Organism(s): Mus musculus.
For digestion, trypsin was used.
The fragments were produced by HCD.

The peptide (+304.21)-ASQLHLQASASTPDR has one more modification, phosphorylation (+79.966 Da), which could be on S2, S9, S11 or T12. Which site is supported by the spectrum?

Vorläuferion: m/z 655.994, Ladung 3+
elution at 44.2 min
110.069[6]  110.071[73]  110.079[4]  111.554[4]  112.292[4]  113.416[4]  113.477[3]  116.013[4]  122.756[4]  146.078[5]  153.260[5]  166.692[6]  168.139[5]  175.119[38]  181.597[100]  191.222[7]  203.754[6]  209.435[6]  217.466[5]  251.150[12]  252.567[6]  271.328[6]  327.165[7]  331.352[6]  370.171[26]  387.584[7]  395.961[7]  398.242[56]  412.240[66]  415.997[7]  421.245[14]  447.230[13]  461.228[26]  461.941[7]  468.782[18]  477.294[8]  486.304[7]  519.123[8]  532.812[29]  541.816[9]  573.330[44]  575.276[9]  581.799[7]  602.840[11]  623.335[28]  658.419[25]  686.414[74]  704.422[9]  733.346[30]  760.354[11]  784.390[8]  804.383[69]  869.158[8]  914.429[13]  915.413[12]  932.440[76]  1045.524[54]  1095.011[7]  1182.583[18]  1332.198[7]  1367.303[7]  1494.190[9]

There is a fit between y8 at 804.383, y9 at 932.440 and y10 at 1045.524 and S2, and none between y8 at 804.383, y9 at 932.440 and y10 at 1045.524 and S9. A fit to y8 at 804.383, y9 at 932.440 and y10 at 1045.524 is obtained with S2 and not with S11. The assignment to S2 agrees with y8 at 804.383, y9 at 932.440 and y10 at 1045.524, while the assignment to T12 does not. Result: site S2, (+304.21)-AS(+79.97)QLHLQASASTPDR.

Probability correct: 0.99
Assignments: 175.119 -> y1 +R; 575.276 -> y5; 733.346 -> y7 +SA; 804.383 -> y8 +A; 932.440 -> y9 +Q; 1045.524 -> y10 +L; 1182.583 -> y11 +H; 784.390 -> b4; 461.228 -> b5++ +H; 581.799 -> b7++ +LQ; 370.171 -> y3-NH3; 914.429 -> y9-H2O; 915.413 -> y9-NH3; 573.330 -> b3-H3PO4; 686.414 -> b4-H3PO4; 412.240 -> b5-H3PO4++; 468.782 -> b6-H3PO4++; 532.812 -> b7-H3PO4++; 623.335 -> parent-H3PO4+++; 251.150 -> internal LH; 110.071 -> imm H